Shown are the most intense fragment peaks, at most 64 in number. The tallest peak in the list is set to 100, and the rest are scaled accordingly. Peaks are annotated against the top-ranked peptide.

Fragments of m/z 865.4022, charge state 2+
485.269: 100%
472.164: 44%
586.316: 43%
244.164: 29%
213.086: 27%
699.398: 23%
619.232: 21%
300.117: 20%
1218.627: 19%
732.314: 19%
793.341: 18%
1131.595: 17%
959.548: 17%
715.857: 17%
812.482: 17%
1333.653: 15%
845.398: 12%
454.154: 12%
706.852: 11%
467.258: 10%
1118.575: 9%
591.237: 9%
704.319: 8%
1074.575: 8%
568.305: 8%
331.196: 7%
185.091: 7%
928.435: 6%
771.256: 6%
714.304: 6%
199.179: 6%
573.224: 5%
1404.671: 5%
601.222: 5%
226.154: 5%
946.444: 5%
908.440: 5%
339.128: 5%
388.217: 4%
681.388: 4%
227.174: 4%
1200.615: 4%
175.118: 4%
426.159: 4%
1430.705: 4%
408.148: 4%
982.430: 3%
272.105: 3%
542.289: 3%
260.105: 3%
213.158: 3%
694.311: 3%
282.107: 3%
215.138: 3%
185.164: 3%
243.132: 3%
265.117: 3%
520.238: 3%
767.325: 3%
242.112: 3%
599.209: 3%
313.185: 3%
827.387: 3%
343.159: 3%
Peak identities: 185.091 -> int SP, 199.179 -> int LL-CO, 213.086 -> int PD, 215.138 -> int LT, 226.154 -> y2-H2O, 227.174 -> int LL, 242.112 -> int PGS, 244.164 -> y2, 272.105 -> a3, 282.107 -> int PDS-H2O, 300.117 -> int PDS, 313.185 -> y3-H2O, 331.196 -> y3, 343.159 -> int TPGS, 388.217 -> y4, 467.258 -> y5-H2O, 472.164 -> int PDSGD, 485.269 -> y5, 568.305 -> y6-H2O, 586.316 -> y6, 599.209 -> b6, 619.232 -> int PDSGDF, 681.388 -> y7-H2O, 699.398 -> y7, 706.852 -> y14-H2O(2+), 715.857 -> y14(2+), 771.256 -> b8, 812.482 -> y8, 959.548 -> y9, 1074.575 -> y10, 1131.595 -> y11, 1200.615 -> y12-H2O, 1218.627 -> y12, 1333.653 -> y13, 1430.705 -> y14
Plausible peptides:
* C(pyrocam)GVPDSGDFLLTPGSPK | 70%

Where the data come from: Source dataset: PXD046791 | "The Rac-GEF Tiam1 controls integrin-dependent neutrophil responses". Sample species: Mus musculus. Experimental condition: material: neutrophils; treatment: fMLP; bait GST-Rac1-G15A; extract: GST-Rac1-G15A pull-down, high-pH reversed-phase fractions. Protein digestion was performed with trypsin. Spectra were acquired by HCD fragmentation; the instrument was Orbitrap Fusion Lumos.